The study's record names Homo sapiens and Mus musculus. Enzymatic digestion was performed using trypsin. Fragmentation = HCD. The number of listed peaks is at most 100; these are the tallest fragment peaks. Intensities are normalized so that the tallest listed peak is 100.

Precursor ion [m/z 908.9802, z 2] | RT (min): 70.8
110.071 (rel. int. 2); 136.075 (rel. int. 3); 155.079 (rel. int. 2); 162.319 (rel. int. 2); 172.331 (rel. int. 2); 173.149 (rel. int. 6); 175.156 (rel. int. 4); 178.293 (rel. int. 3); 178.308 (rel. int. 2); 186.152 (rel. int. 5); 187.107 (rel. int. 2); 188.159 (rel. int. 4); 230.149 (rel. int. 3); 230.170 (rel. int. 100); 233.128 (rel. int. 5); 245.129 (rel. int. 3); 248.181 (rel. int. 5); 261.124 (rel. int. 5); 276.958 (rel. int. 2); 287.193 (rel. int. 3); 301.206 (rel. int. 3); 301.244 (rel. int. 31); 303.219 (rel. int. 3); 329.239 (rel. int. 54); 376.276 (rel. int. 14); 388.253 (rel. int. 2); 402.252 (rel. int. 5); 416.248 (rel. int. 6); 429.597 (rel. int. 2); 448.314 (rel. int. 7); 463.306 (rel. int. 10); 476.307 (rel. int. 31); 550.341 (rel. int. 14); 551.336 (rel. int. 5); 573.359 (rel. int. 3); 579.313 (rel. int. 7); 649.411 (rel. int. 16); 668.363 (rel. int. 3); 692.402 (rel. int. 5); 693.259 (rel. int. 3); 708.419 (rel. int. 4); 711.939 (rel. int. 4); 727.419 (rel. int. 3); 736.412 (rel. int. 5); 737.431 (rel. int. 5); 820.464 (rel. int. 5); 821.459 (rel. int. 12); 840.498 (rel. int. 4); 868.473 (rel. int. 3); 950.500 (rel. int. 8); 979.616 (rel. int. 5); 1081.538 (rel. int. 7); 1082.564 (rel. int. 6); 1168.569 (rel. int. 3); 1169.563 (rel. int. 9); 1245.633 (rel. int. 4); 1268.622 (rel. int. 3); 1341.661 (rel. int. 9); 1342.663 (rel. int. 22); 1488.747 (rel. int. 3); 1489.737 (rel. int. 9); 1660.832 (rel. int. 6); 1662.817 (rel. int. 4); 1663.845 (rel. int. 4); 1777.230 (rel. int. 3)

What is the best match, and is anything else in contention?
[+229.1629]-VFPYMEGDVSSK[+229.1629]
Reliability: secure, 99%

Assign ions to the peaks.
230.170 (tag ion), 329.239 (b1), 301.244 (a1), 476.307 (b2), 649.411 (y4), 550.341 (y3), 376.276 (y1), 821.459 (y6), 463.306 (y2), 1341.661 (y10), 950.500 (y7), 1081.538 (y8), 448.314 (a2), 736.412 (b4), 261.124 (PY internal), 233.128 (PY-CO internal), 1168.569 (b8), 693.259 (PYMEGD internal), 245.129 (FP internal), 573.359 (b3), 1488.747 (y11), 136.075 (immonium Y), 187.107 (VS internal)

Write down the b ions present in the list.
b1, b2, b3, b4 and b8.

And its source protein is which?
Histone-lysine N-methyltransferase, H3 lysine-36 specific (NSD1, Q96L73, Homo sapiens), residues 1812 to 1823 (not unique: other genes encoding it, 1).

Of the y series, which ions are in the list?
y1, y2, y3, y4, y6, y7, y8, y10 and y11.

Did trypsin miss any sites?
It has none.